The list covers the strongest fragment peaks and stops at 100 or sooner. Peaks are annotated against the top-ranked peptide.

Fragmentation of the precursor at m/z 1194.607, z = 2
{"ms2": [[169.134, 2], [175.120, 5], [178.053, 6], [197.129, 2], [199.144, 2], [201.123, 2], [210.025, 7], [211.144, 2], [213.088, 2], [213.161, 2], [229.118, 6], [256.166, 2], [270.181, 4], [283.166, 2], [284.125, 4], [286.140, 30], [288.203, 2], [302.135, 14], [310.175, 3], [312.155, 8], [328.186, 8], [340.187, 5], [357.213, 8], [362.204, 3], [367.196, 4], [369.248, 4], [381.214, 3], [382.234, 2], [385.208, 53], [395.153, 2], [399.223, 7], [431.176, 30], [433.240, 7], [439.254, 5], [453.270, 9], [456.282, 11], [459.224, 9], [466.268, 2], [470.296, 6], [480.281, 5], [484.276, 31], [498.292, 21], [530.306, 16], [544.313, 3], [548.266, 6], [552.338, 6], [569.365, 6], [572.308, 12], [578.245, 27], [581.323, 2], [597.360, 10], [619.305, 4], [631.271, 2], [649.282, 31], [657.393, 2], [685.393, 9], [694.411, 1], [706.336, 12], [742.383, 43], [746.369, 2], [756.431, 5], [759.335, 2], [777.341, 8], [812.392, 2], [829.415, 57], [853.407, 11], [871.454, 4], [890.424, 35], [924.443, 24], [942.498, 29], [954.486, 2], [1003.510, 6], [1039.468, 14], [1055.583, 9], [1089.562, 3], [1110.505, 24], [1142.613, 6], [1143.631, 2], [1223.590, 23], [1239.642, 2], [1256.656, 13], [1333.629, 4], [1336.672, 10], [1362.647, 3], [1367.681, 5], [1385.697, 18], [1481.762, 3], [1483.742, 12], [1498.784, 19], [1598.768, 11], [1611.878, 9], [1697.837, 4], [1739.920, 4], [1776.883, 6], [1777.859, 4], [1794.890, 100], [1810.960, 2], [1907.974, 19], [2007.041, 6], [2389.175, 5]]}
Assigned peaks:
| m/z | ion |
|---|---|
| 175.120 | y1 |
| 288.203 | y2 |
| 530.306 | y4 |
| 742.383 | y6 |
| 829.415 | y7 |
| 942.498 | y8 |
| 1055.583 | y9 |
| 1142.613 | y10 |
| 1256.656 | y11 |
| 1385.697 | y12 |
| 1498.784 | y13 |
| 1611.878 | y14 |
| 1739.920 | y15 |
| 1810.960 | y16 |
| 302.135 | b3 |
| 431.176 | b4 |
| 578.245 | b5 |
| 649.282 | b6 |
| 777.341 | b7 |
| 890.424 | b8 |
| 1003.510 | b9 |
| 1333.629 | b12 |
| 812.392 | y7-NH3 |
| 1239.642 | y11-NH3 |
| 1367.681 | y12-H2O |
| 1481.762 | y13-NH3 |
| 213.088 | b2-H2O |
| 284.125 | b3-H2O |
| 631.271 | b6-H2O |
| 759.335 | b7-H2O |
| 484.276 | int. QLLE |
ID: [Acetyl]-STAEFAQLLENSILSPDQNIR
Probability correct: 99%
Modified residues: acetylation on the N-terminus
Calculated mass: 2387.1969 Da
Bonds covered: 16 of 20
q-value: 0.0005
Protein match: Importin subunit beta-1 (KAP95, Q06142)
Position in protein: 2-22
Residues the ladder does not order: S1-A3, P16-D17, Q18-N19

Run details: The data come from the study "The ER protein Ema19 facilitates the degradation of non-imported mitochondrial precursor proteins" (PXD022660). Organisms in this study: Chlamydomonas reinhardtii and Saccharomyces cerevisiae. Experimental condition: material: cell lysate; medium: full medium with 2% glucose; extract: GFP-Trap co-immunoprecipitation, on-bead tryptic digest. The peptides come from proteins digested with trypsin. Note that the instrument was Q Exactive HF. Multiply charged fragments may be listed at their singly charged m/z, since the data were charge-deconvoluted.